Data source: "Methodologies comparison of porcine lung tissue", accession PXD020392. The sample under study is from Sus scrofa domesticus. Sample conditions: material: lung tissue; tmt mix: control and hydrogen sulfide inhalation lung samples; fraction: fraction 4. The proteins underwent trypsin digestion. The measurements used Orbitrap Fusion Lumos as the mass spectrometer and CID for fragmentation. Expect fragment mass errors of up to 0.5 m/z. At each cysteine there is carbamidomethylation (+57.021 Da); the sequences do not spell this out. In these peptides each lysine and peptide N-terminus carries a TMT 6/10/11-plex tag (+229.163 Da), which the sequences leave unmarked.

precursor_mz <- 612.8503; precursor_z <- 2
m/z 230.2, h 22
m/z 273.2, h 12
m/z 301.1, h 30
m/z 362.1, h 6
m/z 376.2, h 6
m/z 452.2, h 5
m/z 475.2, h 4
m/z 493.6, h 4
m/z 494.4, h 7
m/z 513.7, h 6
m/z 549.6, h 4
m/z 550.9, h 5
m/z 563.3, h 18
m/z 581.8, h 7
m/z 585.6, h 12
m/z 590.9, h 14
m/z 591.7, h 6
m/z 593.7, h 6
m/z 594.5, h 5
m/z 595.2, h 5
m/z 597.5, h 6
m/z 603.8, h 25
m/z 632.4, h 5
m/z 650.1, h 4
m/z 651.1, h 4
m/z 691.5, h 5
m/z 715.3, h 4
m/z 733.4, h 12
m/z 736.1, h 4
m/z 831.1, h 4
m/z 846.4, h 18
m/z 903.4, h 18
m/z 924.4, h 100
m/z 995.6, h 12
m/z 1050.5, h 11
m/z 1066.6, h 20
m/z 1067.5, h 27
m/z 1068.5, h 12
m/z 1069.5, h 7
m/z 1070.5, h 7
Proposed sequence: APSFTLGFR (secure, 99%)
Elemental formula: C55[13C]4H90N13[15N]O14
Calculated mass: 1223.6865 Da
Matched intensity: 50%
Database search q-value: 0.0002
Measured neutral mass: 1223.686 Da
Fragment matches: y8 = 924.4, b1 = 301.1, b4 = 632.4, b5 = 733.4, b6 = 846.4, b7 = 903.4, b8 = 1050.5, y3-NH3 = 362.1, y4-NH3 = 475.2, b5-H2O = 715.3, a1 = 273.2, parent-H2O²⁺ = 603.8